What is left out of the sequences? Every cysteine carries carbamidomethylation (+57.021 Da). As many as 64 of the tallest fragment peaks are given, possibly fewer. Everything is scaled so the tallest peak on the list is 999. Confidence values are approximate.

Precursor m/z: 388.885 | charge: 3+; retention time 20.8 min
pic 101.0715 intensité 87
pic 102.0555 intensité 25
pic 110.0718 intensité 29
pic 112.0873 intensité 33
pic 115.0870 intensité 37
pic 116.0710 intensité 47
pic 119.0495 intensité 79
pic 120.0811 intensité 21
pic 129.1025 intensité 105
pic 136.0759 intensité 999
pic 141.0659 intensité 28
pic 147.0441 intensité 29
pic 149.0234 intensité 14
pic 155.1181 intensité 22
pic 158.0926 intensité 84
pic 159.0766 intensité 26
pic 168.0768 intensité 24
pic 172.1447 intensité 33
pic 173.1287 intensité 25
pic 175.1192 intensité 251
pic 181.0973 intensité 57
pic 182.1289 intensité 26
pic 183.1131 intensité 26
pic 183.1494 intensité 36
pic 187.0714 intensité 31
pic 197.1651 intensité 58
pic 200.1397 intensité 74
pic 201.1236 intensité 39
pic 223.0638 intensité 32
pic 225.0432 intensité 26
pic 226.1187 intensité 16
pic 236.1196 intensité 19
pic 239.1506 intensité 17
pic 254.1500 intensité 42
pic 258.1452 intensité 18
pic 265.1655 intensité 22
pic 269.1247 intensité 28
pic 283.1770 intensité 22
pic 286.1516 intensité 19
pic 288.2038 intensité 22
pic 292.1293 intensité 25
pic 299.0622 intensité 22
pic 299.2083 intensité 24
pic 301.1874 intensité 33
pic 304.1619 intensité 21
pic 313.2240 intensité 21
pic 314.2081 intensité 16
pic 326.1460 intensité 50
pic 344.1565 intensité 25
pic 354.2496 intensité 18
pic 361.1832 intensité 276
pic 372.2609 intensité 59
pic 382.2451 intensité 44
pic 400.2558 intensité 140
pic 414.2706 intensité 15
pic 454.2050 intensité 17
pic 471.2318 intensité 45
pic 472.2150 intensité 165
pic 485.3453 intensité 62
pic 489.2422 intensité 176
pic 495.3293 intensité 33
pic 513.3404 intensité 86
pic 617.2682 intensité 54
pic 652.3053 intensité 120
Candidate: KATVIYQGER
Match probability: 0.99
Theoretical neutral mass: 1163.6299 Da; Matched intensity: 77%; Cleavages seen: 8 of 9; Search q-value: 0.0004; Source protein: Beta-2-glycoprotein 1 (APOH, F6Z041); Location: 270-279; Organism: Equus caballus; Residues whose order the peaks leave open: K1-A2
Peak annotations:
| m/z | ion |
|---|---|
| 101.0715 | imm Q |
| 102.0555 | imm E |
| 112.0873 | imm R-NH3 |
| 136.0759 | imm Y |
| 158.0926 | y1-NH3 |
| 159.0766 | GE-CO internal |
| 172.1447 | a2 |
| 173.1287 | TV-CO internal |
| 175.1192 | y1 |
| 181.0973 | y3++ |
| 182.1289 | b2-H2O |
| 183.1131 | b2-NH3 |
| 187.0714 | GE internal |
| 200.1397 | b2 |
| 201.1236 | TV internal |
| 236.1196 | y4-H2O++ |
| 283.1770 | b3-H2O |
| 286.1516 | y2-H2O |
| 292.1293 | YQ internal |
| 301.1874 | b3 |
| 304.1619 | y2 |
| 314.2081 | TVI internal |
| 344.1565 | y3-NH3 |
| 361.1832 | y3 |
| 372.2609 | a4 |
| 382.2451 | b4-H2O |
| 400.2558 | b4 |
| 471.2318 | y4-H2O |
| 472.2150 | y4-NH3 |
| 485.3453 | a5 |
| 489.2422 | y4 |
| 495.3293 | b5-H2O |
| 513.3404 | b5 |
| 652.3053 | y5 |

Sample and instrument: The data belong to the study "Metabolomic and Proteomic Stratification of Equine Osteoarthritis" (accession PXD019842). Organism of origin: Equus caballus. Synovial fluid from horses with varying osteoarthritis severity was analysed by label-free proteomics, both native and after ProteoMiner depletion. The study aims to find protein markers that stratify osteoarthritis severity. Recorded for this sample: material: synovial fluid; extract: native (no depletion). Proteins were proteolysed with trypsin. Instrument = Q Exactive.